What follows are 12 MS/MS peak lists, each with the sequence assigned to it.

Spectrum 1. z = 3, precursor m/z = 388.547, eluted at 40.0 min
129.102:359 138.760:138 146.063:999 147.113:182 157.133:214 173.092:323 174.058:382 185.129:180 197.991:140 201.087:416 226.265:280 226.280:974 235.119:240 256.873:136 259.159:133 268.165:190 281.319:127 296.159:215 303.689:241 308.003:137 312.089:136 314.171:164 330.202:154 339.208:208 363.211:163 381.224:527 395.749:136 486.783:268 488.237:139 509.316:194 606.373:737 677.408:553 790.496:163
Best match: [Acetyl]-MEAIAPKPHK
Chance of being right: 0.99
Other contenders: none found
Chemical formula: C52H86N14O14S
Calculated mass: 1162.6169 Da
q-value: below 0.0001
Residues whose order the peaks leave open: E2-A3, P8-H9
Labelled peaks:
129.102 359 y1-H2O
138.760 138 none
146.063 999 a1
147.113 182 y1
157.133 214 internal-AI-CO
173.092 323 internal-EA-CO
174.058 382 b1
185.129 180 internal-AI
197.991 140 none
201.087 416 internal-EA
226.265 280 none
226.280 974 none
235.119 240 internal-PH
256.873 136 none
259.159 133 none
268.165 190 none
281.319 127 none
296.159 215 internal-EAI-H2O
303.689 241 y5++
308.003 137 none
312.089 136 none
314.171 164 internal-EAI
330.202 154 none
339.208 208 y6++
363.211 163 y3-H2O
381.224 527 y3
395.749 136 y7++
486.783 268 y9-H2O++
488.237 139 none
509.316 194 y4
606.373 737 y5
677.408 553 y6
790.496 163 y7

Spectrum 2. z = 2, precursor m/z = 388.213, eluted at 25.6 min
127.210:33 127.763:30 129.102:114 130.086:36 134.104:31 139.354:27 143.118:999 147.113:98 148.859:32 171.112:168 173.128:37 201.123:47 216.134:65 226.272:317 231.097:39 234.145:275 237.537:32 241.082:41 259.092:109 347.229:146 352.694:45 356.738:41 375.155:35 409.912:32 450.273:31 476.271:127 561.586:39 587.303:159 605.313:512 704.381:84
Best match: AVEELSK
Chance of being right: 0.99
Other contenders: none found
Chemical formula: C33H58N8O13
Calculated mass: 774.4123 Da
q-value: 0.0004
Residues whose order the peaks leave open: none
Labelled peaks:
127.210 33 none
127.763 30 none
129.102 114 y1-H2O
130.086 36 y1-NH3
134.104 31 none
139.354 27 none
143.118 999 a2
147.113 98 y1
148.859 32 none
171.112 168 b2
173.128 37 internal-LS-CO
201.123 47 internal-LS
216.134 65 y2-H2O
226.272 317 none
231.097 39 internal-EE-CO
234.145 275 y2
237.537 32 none
241.082 41 internal-EE-H2O
259.092 109 internal-EE
347.229 146 y3
352.694 45 y6++
356.738 41 none
375.155 35 none
409.912 32 none
450.273 31 none
476.271 127 y4
561.586 39 none
587.303 159 y5-H2O
605.313 512 y5
704.381 84 y6

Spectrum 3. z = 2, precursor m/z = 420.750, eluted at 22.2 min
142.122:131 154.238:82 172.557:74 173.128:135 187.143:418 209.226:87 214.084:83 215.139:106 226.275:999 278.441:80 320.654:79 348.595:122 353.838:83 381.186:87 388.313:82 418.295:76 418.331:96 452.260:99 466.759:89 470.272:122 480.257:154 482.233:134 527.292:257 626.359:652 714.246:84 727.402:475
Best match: ITVGSHVK
Chance of being right: 0.99
Other contenders: none found
Chemical formula: C37H65N11O11
Calculated mass: 839.4865 Da
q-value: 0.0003
Residues whose order the peaks leave open: S5-K8
Labelled peaks:
142.122 131 none
154.238 82 none
172.557 74 none
173.128 135 none
187.143 418 a2
209.226 87 none
214.084 83 none
215.139 106 b2
226.275 999 none
278.441 80 none
320.654 79 none
348.595 122 none
353.838 83 none
381.186 87 internal-VGSH
388.313 82 none
418.295 76 none
418.331 96 none
452.260 99 y4-H2O
466.759 89 none
470.272 122 y4
480.257 154 none
482.233 134 none
527.292 257 y5
626.359 652 y6
714.246 84 none
727.402 475 y7

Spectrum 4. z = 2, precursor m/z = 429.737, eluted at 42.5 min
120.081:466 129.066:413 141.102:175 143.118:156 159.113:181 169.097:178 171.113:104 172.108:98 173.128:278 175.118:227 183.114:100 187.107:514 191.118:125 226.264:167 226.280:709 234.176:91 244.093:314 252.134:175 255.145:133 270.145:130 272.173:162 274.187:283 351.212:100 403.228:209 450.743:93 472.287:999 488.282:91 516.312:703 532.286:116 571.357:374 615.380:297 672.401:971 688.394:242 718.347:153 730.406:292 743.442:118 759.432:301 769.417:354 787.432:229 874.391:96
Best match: AGDVLEVR
Chance of being right: 0.99
Other contenders: none found
Chemical formula: C36H63N11O13
Calculated mass: 857.4607 Da
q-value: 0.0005
Residues whose order the peaks leave open: none
Labelled peaks:
120.081 466 none
129.066 413 b2
141.102 175 none
143.118 156 none
159.113 181 none
169.097 178 none
171.113 104 none
172.108 98 none
173.128 278 none
175.118 227 y1
183.114 100 none
187.107 514 none
191.118 125 none
226.264 167 none
226.280 709 none
234.176 91 none
244.093 314 b3
252.134 175 none
255.145 133 none
270.145 130 none
272.173 162 none
274.187 283 y2
351.212 100 none
403.228 209 y3
450.743 93 none
472.287 999 none
488.282 91 none
516.312 703 y4
532.286 116 none
571.357 374 none
615.380 297 y5
672.401 971 none
688.394 242 none
718.347 153 none
730.406 292 y6
743.442 118 none
759.432 301 none
769.417 354 y7-H2O
787.432 229 y7
874.391 96 none

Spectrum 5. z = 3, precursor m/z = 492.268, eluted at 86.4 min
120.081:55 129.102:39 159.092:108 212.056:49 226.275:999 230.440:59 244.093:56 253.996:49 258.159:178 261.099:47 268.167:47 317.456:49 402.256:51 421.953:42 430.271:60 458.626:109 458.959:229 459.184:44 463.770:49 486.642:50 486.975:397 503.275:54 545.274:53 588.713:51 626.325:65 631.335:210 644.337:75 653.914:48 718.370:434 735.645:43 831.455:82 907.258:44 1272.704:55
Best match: WVASSLLSGADQIK
Chance of being right: 0.90
Other contenders: none found
Chemical formula: C66H107N17O21
Calculated mass: 1473.7827 Da
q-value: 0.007
Residues whose order the peaks leave open: W1-L6, G9-A10, D11-K14
Labelled peaks:
120.081 55 none
129.102 39 y1-H2O
159.092 108 Imm-W
212.056 49 none
226.275 999 none
230.440 59 none
244.093 56 internal-GAD
253.996 49 none
258.159 178 a2
261.099 47 none
268.167 47 none
317.456 49 none
402.256 51 none
421.953 42 none
430.271 60 none
458.626 109 none
458.959 229 none
459.184 44 none
463.770 49 y9-H2O++
486.642 50 none
486.975 397 none
503.275 54 y4
545.274 53 none
588.713 51 none
626.325 65 b6-H2O
631.335 210 y6
644.337 75 b6
653.914 48 none
718.370 434 y7
735.645 43 none
831.455 82 y8
907.258 44 none
1272.704 55 none

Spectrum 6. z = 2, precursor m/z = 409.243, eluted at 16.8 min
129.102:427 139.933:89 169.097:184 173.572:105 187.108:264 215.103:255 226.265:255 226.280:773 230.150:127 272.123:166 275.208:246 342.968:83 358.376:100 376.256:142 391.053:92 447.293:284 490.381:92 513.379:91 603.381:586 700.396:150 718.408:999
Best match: VDGVATKK
Chance of being right: 0.99
Other contenders: none found
Chemical formula: C35H64N10O12
Calculated mass: 816.4705 Da
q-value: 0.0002
Residues whose order the peaks leave open: none
Labelled peaks:
129.102 427 y1-H2O
139.933 89 none
169.097 184 none
173.572 105 none
187.108 264 a2
215.103 255 b2
226.265 255 none
226.280 773 none
230.150 127 internal-TK
272.123 166 b3
275.208 246 y2
342.968 83 none
358.376 100 none
376.256 142 y3
391.053 92 none
447.293 284 y4
490.381 92 none
513.379 91 none
603.381 586 y6
700.396 150 y7-H2O
718.408 999 y7

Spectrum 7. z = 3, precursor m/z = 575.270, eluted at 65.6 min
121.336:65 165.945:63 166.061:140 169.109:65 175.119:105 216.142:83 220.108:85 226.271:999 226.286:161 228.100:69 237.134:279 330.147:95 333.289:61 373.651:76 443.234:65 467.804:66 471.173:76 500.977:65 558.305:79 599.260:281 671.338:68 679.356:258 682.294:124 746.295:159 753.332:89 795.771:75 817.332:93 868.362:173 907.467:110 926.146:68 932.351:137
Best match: VHPMTLLDAM[Oxidation]C[Carbamidomethyl]TYR
Chance of being right: 0.99
Other contenders: none found
Chemical formula: C73H118N20O22S3
Calculated mass: 1722.7892 Da
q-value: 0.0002
Residues whose order the peaks leave open: V1-H2, P3-L6, C11-Y13
Labelled peaks:
121.336 65 none
165.945 63 none
166.061 140 none
169.109 65 none
175.119 105 y1
216.142 83 none
220.108 85 none
226.271 999 none
226.286 161 none
228.100 69 none
237.134 279 b2
330.147 95 internal-PMT
333.289 61 none
373.651 76 y5++
443.234 65 internal-PMTL
467.804 66 none
471.173 76 none
500.977 65 none
558.305 79 none
599.260 281 y4
671.338 68 internal-PMTLLD
679.356 258 b6
682.294 124 y5-CH4SO
746.295 159 y5
753.332 89 y6-CH4SO
795.771 75 none
817.332 93 y6
868.362 173 y7-CH4SO
907.467 110 b8
926.146 68 none
932.351 137 y7

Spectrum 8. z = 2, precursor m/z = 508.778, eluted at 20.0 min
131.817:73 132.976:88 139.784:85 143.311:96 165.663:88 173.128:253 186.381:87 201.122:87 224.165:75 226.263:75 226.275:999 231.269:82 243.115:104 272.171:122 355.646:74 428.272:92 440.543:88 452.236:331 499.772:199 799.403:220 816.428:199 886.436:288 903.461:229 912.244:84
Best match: LSGTTERPR
Chance of being right: 0.98
Other contenders: none found
Chemical formula: C41H73N15O15
Calculated mass: 1015.5411 Da
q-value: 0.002
Residues whose order the peaks leave open: G3-E6, P8-R9
Labelled peaks:
131.817 73 none
132.976 88 none
139.784 85 none
143.311 96 none
165.663 88 none
173.128 253 a2
186.381 87 none
201.122 87 b2
224.165 75 none
226.263 75 none
226.275 999 none
231.269 82 none
243.115 104 none
272.171 122 y2
355.646 74 none
428.272 92 y3
440.543 88 none
452.236 331 y8++
499.772 199 prec-H2O++
799.403 220 y7-NH3
816.428 199 y7
886.436 288 y8-NH3
903.461 229 y8
912.244 84 none

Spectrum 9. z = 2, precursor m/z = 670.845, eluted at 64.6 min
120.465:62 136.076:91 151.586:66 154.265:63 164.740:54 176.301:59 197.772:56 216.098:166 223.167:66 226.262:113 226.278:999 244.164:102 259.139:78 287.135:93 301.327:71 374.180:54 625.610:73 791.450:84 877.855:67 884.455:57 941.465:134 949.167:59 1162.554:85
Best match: TGGALGFTYTQPK
Chance of being right: 0.90
Other contenders: none found
Chemical formula: C61H93N15O19
Calculated mass: 1339.6772 Da
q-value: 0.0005
Residues whose order the peaks leave open: T1-G3, F7-Q11, P12-K13
Labelled peaks:
120.465 62 none
136.076 91 Imm-Y
151.586 66 none
154.265 63 none
164.740 54 none
176.301 59 none
197.772 56 none
216.098 166 b3
223.167 66 none
226.262 113 none
226.278 999 none
244.164 102 y2
259.139 78 a4
287.135 93 b4
301.327 71 none
374.180 54 none
625.610 73 none
791.450 84 none
877.855 67 none
884.455 57 y7
941.465 134 y8
949.167 59 none
1162.554 85 none

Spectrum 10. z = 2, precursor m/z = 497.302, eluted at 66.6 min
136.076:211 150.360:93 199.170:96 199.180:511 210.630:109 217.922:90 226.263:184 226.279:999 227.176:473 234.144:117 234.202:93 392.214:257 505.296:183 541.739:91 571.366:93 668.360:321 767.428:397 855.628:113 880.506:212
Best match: LLVYLSASK
Chance of being right: 0.99
Other contenders: none found
Chemical formula: C47H80N10O13
Calculated mass: 992.5906 Da
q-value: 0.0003
Residues whose order the peaks leave open: S6-A7, S8-K9
Labelled peaks:
136.076 211 Imm-Y
150.360 93 none
199.170 96 none
199.180 511 a2
210.630 109 none
217.922 90 none
226.263 184 none
226.279 999 none
227.176 473 b2
234.144 117 y2
234.202 93 none
392.214 257 y4
505.296 183 y5
541.739 91 none
571.366 93 none
668.360 321 y6
767.428 397 y7
855.628 113 none
880.506 212 y8

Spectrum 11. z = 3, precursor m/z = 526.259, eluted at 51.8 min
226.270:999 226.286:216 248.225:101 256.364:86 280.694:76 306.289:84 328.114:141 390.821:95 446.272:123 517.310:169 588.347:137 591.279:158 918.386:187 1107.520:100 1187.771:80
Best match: KDSM[Oxidation]LPDDAAATLGR
Chance of being right: 0.90
Other contenders: none found
Chemical formula: C64H109N19O25S
Calculated mass: 1575.7563 Da
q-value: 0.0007
Residues whose order the peaks leave open: K1-L5, P6-D8, T12-R15
Labelled peaks:
226.270 999 none
226.286 216 none
248.225 101 none
256.364 86 none
280.694 76 none
306.289 84 none
328.114 141 internal-PDD
390.821 95 none
446.272 123 y4
517.310 169 y5
588.347 137 y6
591.279 158 b5
918.386 187 b8
1107.520 100 none
1187.771 80 none

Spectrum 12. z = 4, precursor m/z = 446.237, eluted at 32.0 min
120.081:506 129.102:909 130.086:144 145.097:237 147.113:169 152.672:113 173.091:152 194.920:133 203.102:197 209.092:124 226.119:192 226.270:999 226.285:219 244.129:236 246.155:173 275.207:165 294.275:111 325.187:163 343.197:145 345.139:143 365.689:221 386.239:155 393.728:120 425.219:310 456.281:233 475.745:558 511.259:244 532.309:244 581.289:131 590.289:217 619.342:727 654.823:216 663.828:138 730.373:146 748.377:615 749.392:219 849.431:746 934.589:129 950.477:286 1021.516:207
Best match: LDKVFGTATTESEQKK
Chance of being right: 0.99
Other contenders: none found
Chemical formula: C77H128N20O28
Calculated mass: 1780.9207 Da
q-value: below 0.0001
Residues whose order the peaks leave open: L1-V4, F5-T7, E13-Q14
Labelled peaks:
120.081 506 Imm-F
129.102 909 y1-H2O
130.086 144 y1-NH3
145.097 237 internal-TA-CO
147.113 169 y1
152.672 113 none
173.091 152 internal-TA
194.920 133 none
203.102 197 internal-TT
209.092 124 none
226.119 192 none
226.270 999 none
226.285 219 none
244.129 236 internal-DK
246.155 173 none
275.207 165 y2
294.275 111 none
325.187 163 none
343.197 145 internal-DKV
345.139 143 internal-SEQ
365.689 221 y6-H2O++
386.239 155 y3-NH3
393.728 120 none
425.219 310 y7++
456.281 233 b4
475.745 558 y8++
511.259 244 y9++
532.309 244 y4
581.289 131 y11-H2O++
590.289 217 none
619.342 727 y5
654.823 216 y12-H2O++
663.828 138 y12++
730.373 146 y6-H2O
748.377 615 y6
749.392 219 none
849.431 746 y7
934.589 129 none
950.477 286 y8
1021.516 207 y9

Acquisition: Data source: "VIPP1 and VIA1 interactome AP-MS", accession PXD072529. The study covers Synechocystis sp. PCC 6803 and Chlamydomonas reinhardtii. Experimental condition: extract: co-immunoprecipitation eluate, in-gel trypsin digest. Protein cleavage by trypsin. Fragment ions were generated by HCD.